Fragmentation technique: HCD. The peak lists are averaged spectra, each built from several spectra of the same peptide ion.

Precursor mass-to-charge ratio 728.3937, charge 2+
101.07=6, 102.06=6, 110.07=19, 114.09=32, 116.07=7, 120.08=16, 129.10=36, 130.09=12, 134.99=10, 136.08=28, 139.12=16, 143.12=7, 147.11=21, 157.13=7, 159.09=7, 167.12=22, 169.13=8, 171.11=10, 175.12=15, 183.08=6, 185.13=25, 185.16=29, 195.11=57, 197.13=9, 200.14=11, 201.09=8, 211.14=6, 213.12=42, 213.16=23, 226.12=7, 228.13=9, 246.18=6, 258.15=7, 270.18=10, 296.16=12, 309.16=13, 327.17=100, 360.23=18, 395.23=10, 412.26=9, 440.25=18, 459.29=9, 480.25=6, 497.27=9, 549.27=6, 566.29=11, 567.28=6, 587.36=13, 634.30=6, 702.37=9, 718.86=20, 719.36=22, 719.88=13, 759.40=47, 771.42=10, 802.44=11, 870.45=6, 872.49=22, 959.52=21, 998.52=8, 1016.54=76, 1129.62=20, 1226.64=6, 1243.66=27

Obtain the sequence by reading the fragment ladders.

Precursor at m/z 728.3937 and 2+, hence neutral mass 1454.773 Da.

y series from the C-terminal end, starting value H2O + H+ (19.018):
y1 147.11: +128.09 = K
y2 246.18: +99.07 = V
y3 360.23: +114.05 = N
y4 459.29: +99.06 = V
y5 587.36: +128.07 = Q
y6 702.37: +115.01 = D
y7 759.40: +57.03 = G
y8 872.49: +113.09 = L/I
y9 959.52: +87.03 = S
y10 1016.54: +57.02 = G
y11 1129.62: +113.08 = L/I
y12 1243.66: +114.04 = N
Last y ion to whole peptide (MH+): 212.12 = a gap, not read here

b ladder, starting at 1.007 for a proton, read from the N-terminus:
b ion 213.12: +212.11 = a gap, not read here
b ion 327.17: +114.05 = N
b ion 440.25: +113.08 = L/I
b ion 497.27: +57.02 = G

These steps get as far as [212.11 Da]NLGSLGDQVNVK, leaving the gaps open. L stands for leucine or isoleucine, which have the same mass.

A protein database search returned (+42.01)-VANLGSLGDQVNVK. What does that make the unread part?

212.11 Da is (+42.01)-VA, whose residues add up to 212.116.
Total: 1454.773 Da calculated, 1454.773 Da from the precursor.

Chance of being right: 0.99
Interpreted peaks:
- 147.11: y1
- 246.18: y2
- 360.23: y3
- 459.29: y4
- 587.36: y5
- 702.37: y6
- 759.40: y7
- 872.49: y8
- 959.52: y9
- 1016.54: y10
- 1129.62: y11
- 1243.66: y12
- 213.12: b2
- 327.17: b3
- 440.25: b4
- 497.27: b5
- 129.10: y1-H2O
- 130.09: y1-NH3
- 998.52: y10-H2O
- 1226.64: y12-NH3
- 195.11: b2-H2O
- 309.16: b3-H2O
- 566.29: b6-H2O
- 567.28: b6-NH3
- 114.09: a1
- 185.13: a2
- 412.26: a4
- 719.88: precursor-NH3^2+
- 143.12: internal LG-CO
- 171.11: internal LG
- 200.14: internal NL-CO
- 228.13: internal NL
- 258.15: internal LGS
- 101.07: Q immonium